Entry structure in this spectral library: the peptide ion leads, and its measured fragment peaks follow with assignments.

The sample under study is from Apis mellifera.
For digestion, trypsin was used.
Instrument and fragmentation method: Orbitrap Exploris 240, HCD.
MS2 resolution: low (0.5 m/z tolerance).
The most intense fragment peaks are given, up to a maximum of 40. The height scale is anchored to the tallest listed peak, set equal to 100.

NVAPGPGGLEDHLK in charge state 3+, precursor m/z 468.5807
120.2 28
127.2 25
129.3 24 y1-H2O
130.2 16
136.2 24
141.2 33
147.2 25 y1
155.2 25
159.2 11
167.1 16
169.2 28
175.2 16
185.2 10
186.2 100 a2
187.2 20
197.2 11 b2-NH3
199.2 12 y3++
200.2 11
201.2 16
214.2 40 b2
215.2 16
223.2 16
226.2 18
243.3 10 y2-NH3
251.3 14
260.2 11 y2
285.3 16 b3
366.2 12
382.2 11 b4 or b9++
397.3 19 y3
451.3 12
483.3 11 y9++
483.8 10
512.4 14 y4
641.4 12 y5
868.6 21 y8
869.5 10 y8 isotope
965.6 10 y9
1022.6 17 y10
1023.6 11 y10 isotope
Reliability: 0.99